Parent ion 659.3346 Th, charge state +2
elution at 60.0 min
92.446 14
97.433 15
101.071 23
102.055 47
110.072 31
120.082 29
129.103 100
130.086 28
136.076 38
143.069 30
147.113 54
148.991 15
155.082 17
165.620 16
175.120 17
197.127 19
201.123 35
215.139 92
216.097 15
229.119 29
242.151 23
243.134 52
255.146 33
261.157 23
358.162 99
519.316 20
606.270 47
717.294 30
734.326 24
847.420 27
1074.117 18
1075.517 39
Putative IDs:
  IEDLLQSEENK (confidence 0.99)
Modified residues: none | Share of listed intensity explained: 72% | Bonds covered: 7 of 10 | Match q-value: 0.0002 | Source protein: Poly(A)-specific ribonuclease PARN (PARN, O95453) | Taxon: Homo sapiens | Precursor neutral mass: 1316.655 Da | Order not shown by the fragments: I1-E2, S7-E9
Fragment annotation:
92.446 14 = ?
97.433 15 = ?
101.071 23 = Q immonium
102.055 47 = E immonium
110.072 31 = ?
120.082 29 = ?
129.103 100 = y1-H2O
130.086 28 = y1-NH3
136.076 38 = ?
143.069 30 = ?
147.113 54 = y1
148.991 15 = ?
155.082 17 = ?
165.620 16 = ?
175.120 17 = ?
197.127 19 = ?
201.123 35 = internal DL-CO
215.139 92 = a2
216.097 15 = internal QS
229.119 29 = internal DL
242.151 23 = internal LQ
243.134 52 = b2
255.146 33 = ?
261.157 23 = y2
358.162 99 = b3
519.316 20 = ?
606.270 47 = y5
717.294 30 = y6-NH3
734.326 24 = y6
847.420 27 = y7
1074.117 18 = ?
1075.517 39 = y9

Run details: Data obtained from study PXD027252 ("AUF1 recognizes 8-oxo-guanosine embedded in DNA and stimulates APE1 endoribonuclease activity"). Sample: Homo sapiens. Protein cleavage by trypsin. Precursors were fragmented using HCD; instrument: Q Exactive.